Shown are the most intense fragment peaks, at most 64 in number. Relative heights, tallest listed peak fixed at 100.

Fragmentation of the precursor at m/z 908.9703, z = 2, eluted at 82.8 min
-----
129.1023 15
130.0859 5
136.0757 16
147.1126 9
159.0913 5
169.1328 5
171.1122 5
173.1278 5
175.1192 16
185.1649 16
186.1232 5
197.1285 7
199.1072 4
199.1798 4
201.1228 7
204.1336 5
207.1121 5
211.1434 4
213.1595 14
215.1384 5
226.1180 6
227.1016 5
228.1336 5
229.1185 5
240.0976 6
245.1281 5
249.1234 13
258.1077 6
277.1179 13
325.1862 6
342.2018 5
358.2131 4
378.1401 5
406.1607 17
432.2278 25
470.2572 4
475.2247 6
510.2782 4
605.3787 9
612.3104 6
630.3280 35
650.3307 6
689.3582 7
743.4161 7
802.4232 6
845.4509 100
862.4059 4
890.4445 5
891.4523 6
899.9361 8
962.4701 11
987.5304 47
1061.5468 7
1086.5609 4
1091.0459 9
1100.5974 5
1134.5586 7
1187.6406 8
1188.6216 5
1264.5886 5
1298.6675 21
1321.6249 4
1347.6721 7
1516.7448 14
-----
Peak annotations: y1-H2O (129.1023), y1-NH3 (130.0859), y1 (147.1126), a2 (185.1649), y2-H2O (186.1232), y2 (204.1336), b2 (213.1595), b3 (342.2018), internal-LPF (358.2131), y4 (432.2278), b4 (470.2572), y6-H2O (612.3104), y6 (630.3280), y7 (743.4161), y9 (987.5304), y10 (1100.5974), y11 (1187.6406), y12 (1347.6721)
Interpretation: LVEQC(cam)SLPFLPTPMGK [99%]
Chemical formula: C82H133N19O23S2; Precursor error: -0.1 ppm; Cleavages seen: 11 of 15; Source protein: 2-hydroxyacyl-CoA lyase 1 (Hacl1, Q9QXE0); Residues: 239-254; Observed mass: 1815.926 Da

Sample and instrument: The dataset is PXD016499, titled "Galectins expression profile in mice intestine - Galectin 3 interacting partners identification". The sample was prepared from Mus musculus. Sample conditions: strain: C57BL/6; material: jejunum enterocytes. Digestion protease: trypsin. Fragmentation was carried out by HCD.